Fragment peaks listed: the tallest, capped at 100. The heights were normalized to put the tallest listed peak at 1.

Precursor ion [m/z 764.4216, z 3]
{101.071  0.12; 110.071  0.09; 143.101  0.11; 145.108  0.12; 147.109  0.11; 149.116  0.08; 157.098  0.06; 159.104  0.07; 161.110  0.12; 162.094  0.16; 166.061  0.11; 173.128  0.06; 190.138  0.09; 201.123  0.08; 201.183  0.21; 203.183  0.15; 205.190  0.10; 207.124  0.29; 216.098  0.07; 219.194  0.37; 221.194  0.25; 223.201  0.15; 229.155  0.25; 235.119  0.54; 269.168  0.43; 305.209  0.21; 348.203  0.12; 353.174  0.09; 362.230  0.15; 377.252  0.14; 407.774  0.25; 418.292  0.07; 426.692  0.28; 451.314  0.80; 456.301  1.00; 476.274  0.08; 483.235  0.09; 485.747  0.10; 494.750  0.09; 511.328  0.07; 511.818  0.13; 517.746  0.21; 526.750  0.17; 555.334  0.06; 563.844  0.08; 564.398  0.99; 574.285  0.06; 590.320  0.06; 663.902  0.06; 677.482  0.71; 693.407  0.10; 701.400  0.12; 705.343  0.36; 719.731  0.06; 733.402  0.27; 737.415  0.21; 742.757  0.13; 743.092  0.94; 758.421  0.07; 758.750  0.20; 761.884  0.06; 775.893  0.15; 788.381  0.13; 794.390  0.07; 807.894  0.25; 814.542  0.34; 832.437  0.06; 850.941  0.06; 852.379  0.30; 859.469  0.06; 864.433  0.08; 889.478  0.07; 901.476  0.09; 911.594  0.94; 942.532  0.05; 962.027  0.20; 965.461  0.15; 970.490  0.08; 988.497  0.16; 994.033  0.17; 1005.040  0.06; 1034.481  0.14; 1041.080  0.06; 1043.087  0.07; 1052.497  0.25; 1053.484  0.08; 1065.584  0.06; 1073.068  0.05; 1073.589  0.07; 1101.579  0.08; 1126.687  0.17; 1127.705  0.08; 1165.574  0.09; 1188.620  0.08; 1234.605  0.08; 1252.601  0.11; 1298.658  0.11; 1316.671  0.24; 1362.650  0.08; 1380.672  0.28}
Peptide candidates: {"(itraq8)-GNNDM(ox)LSISQPHIIK(itraq8)": "near certain"}
PTMs: an iTRAQ 8-plex tag on the N-terminus, oxidation on M5 and an iTRAQ 8-plex tag on K15; Calculated monoisotopic mass: 2290.2565 Da; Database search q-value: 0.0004; Protein's organism: Phaeodactylum tricornutum; Neutral mass: 2290.243 Da
Peak annotations: 101.07 is immonium Q, 110.07 is immonium H, 173.13 is internal LS-CO, 201.12 is internal LS, 207.12 is internal PH-CO, 216.10 is internal SQ, 235.12 is internal PH, 305.21 is whole tag, 348.20 is internal PHI, 362.23 is b1, 407.77 is y4^2, 451.31 is y1, 456.30 is y5^2, 476.27 is b2, 511.82 is y6-NH3^2, 555.33 is y7-NH3^2, 563.84 is y7^2, 564.40 is y2, 590.32 is b3, 663.90 is y9^2, 677.48 is y3, 705.34 is b4, 743.09 is parent-CH4SO^3, 758.42 is parent-H2O^3, 758.75 is parent-NH3^3, 788.38 is b5-CH4SO, 807.89 is b12^2, 814.54 is y4, 852.38 is b5, 864.43 is b13^2, 911.59 is y5, 965.46 is b6, 988.50 is b7-CH4SO, 1034.48 is b7-H2O, 1052.50 is b7, 1101.58 is b8-CH4SO, 1126.69 is y7, 1165.57 is b8, 1234.61 is b9-H2O, 1252.60 is b9, 1316.67 is b10-CH4SO, 1362.65 is b10-H2O, 1380.67 is b10

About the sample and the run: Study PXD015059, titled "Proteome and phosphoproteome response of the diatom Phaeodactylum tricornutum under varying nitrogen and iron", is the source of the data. Organism(s): Phaeodactylum tricornutum. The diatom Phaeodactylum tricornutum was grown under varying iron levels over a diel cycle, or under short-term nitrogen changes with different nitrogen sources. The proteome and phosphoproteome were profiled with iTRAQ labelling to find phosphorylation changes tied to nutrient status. Conditions of this sample: material: cells. The protease here was trypsin. Recorded on LTQ Orbitrap Velos.